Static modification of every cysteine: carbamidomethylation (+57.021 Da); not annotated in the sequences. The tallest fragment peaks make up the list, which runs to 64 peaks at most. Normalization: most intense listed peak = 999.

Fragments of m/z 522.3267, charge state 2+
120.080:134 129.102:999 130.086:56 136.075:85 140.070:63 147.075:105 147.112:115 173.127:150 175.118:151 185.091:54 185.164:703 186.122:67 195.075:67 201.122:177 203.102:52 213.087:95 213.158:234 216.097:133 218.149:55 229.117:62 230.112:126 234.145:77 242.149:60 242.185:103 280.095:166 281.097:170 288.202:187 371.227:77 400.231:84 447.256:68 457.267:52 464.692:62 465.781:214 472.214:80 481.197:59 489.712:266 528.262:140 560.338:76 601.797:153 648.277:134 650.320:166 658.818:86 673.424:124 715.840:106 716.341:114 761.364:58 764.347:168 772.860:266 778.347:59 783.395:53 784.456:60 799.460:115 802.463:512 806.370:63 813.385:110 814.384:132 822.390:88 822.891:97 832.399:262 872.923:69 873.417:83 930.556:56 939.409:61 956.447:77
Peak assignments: 129.102 y1-H2O, 130.086 y1-NH3, 147.112 y1, 234.145 y2, 242.185 b2, 371.227 b3, 447.256 y4, 457.267 y8-NH3++, 465.781 y8++, 560.338 y5, 673.424 y6, 784.456 y7-H2O, 802.463 y7, 930.556 y8
Interpretation: LKEIINVSK 99%
Molecular formula: C47H86N12O14
Monoisotopic mass: 1042.6386 Da
Error: +0.2 ppm
Share of listed intensity explained: 29%
Backbone bonds with an ion: 7 of 8
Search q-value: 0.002
From protein: DNA-directed RNA polymerase II subunit RPB1 (ama-1, P16356)
Protein positions: 1118-1126
Neutral mass: 1042.639 Da

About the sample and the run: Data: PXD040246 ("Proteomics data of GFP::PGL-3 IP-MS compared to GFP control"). Source organism: Caenorhabditis elegans. Proteins were digested with trypsin. Acquisition: HCD on Orbitrap Exploris 480.